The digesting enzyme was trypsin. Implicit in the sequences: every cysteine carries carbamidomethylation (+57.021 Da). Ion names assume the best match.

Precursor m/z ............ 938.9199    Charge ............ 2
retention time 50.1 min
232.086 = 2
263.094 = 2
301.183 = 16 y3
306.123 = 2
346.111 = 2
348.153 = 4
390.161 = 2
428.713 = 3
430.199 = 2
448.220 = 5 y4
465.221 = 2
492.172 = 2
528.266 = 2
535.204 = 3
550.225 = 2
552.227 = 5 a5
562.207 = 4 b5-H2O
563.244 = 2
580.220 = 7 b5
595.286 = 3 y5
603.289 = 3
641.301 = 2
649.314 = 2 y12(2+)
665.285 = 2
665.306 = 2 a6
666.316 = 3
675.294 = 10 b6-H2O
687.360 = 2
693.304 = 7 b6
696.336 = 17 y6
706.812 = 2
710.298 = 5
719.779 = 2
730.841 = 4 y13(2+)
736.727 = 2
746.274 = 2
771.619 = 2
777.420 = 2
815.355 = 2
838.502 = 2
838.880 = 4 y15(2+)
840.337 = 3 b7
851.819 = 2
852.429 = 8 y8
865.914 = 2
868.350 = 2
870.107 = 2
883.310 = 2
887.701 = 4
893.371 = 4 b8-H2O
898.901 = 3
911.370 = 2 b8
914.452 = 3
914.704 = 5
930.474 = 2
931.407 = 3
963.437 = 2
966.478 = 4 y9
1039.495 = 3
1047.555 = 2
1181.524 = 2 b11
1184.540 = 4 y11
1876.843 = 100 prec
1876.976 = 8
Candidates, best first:
1. EATDYLM[Oxidation]ANGVTFM[Oxidation]PGK, very high
Modifications: oxidation on M7 and oxidation on M14
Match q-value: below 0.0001
Observed mass: 1875.825 Da